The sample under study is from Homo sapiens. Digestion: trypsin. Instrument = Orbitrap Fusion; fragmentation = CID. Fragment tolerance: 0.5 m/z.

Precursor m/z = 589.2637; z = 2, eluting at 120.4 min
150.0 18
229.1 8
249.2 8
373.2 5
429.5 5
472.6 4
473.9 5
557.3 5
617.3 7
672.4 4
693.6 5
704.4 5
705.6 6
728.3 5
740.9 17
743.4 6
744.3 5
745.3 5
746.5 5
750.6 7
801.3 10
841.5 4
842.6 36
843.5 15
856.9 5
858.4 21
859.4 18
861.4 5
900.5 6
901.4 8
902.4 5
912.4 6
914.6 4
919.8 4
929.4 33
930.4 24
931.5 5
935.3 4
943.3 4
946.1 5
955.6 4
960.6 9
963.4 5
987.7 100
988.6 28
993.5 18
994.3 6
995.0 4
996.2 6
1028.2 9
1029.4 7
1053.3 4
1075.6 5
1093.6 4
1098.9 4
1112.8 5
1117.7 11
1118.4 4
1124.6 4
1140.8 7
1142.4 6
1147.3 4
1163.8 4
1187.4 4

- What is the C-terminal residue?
  Methionine, M.

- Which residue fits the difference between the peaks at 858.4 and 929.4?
  The gap amounts to 71.0; the matching residue is alanine (A) at residue mass 71.0.

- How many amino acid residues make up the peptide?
  The peptide is 10 residues long.

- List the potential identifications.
  ALQDEWDAVM
Estimated probability: 0.99
Lower-ranked matches: none in contention

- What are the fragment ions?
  [(150.0, "y1"), (249.2, "y2"), (993.5, "y8"), (557.3, "b5"), (743.4, "b6"), (858.4, "b7"), (929.4, "b8"), (841.5, "b7-NH3"), (912.4, "b8-NH3"), (901.4, "a8"), (930.4, "b8 isotope")]

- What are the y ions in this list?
  y1, y2 and y8.

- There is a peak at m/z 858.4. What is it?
  The identity of the m/z 858.4 peak is b7: the first 7 residues (ALQDEWD), charge 1+.